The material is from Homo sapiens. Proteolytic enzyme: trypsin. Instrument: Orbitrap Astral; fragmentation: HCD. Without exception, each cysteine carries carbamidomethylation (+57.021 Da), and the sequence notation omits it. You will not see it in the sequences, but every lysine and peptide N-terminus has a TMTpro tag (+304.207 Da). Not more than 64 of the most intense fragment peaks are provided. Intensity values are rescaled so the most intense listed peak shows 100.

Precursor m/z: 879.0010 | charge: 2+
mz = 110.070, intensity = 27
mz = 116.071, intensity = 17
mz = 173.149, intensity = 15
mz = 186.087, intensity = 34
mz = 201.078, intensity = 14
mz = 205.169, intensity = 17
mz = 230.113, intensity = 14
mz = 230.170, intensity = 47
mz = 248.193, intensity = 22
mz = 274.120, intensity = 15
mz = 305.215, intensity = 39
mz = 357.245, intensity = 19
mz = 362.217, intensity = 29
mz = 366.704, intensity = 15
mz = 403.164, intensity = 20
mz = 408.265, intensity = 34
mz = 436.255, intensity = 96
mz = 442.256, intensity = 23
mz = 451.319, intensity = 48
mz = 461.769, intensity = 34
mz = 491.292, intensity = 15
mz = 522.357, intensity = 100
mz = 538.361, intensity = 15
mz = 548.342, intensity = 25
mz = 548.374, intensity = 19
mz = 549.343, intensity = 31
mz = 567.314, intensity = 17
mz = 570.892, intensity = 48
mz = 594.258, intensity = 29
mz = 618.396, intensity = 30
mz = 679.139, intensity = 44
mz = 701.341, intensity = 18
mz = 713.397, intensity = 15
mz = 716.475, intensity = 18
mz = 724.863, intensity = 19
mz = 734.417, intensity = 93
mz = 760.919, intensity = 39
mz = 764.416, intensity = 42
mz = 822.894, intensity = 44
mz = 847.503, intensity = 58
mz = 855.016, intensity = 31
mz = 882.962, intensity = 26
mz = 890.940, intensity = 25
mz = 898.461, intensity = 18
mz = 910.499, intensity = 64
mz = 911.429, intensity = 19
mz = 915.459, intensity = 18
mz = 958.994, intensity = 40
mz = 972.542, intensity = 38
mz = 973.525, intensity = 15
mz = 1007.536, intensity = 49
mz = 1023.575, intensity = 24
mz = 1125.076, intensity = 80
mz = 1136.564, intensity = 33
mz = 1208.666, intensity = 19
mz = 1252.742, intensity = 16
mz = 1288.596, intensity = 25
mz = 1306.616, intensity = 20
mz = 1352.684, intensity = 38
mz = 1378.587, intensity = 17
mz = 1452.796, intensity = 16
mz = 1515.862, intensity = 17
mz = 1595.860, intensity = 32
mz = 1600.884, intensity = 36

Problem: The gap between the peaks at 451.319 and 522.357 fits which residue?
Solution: Taking the difference yields 71.038, in agreement with alanine (A), residue mass 71.037.

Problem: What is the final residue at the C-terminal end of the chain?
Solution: K (lysine).

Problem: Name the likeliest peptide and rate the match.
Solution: MIGQICEVAK [99%]

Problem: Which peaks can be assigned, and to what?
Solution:
451.32: y1 +K
522.36: y2 +A
910.50: y5 +CEV
1023.58: y6 +I
1208.67: y8 +GQ
436.26: b1 +M
549.34: b2 +I
734.42: b4 +GQ
847.50: b5 +I
1007.54: b6 +C
1136.56: b7 +E
567.31: y7-H2O^2
408.27: a1
403.16: internal-ICE
305.22: intact tag